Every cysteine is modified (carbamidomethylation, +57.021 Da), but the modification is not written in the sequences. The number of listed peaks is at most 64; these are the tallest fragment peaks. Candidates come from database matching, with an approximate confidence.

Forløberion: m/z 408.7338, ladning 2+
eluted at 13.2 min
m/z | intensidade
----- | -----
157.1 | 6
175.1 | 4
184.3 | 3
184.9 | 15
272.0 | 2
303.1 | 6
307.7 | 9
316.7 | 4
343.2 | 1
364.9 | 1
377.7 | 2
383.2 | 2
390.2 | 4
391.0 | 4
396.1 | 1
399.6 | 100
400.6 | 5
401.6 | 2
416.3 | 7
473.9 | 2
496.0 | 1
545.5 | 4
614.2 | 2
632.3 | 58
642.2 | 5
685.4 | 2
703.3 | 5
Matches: {"LASELQR": "99%"}
PTMs: none; Elemental formula: C34H61N11O12; Calculated mass: 815.4501 Da; Mass error: +3.6 ppm; From protein: UvrABC system protein A (uvrA, A0A2T5IMH8); Protein's organism: Trichococcus patagoniensis; Observed mass: 815.453 Da
Annotated peaks: 175.1 [y1] | 184.9 [b2] | 303.1 [y2] | 307.7 [y5-H2O++] | 316.7 [y5++] | 383.2 [b4-H2O] | 399.6 [p-H2O++] | 416.3 [y3] | 545.5 [y4] | 632.3 [y5] | 642.2 [b6] | 703.3 [y6]

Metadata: The analysed material came from Trichococcus patagoniensis. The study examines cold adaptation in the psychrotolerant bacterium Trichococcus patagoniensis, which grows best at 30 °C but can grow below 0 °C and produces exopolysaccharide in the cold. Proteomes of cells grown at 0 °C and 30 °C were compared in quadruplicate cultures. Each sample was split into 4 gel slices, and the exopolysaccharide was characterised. The enzyme used for digestion was trypsin. Instrument: LTQ Orbitrap, CID. Low-resolution MS/MS; allow 0.5 m/z on fragment masses.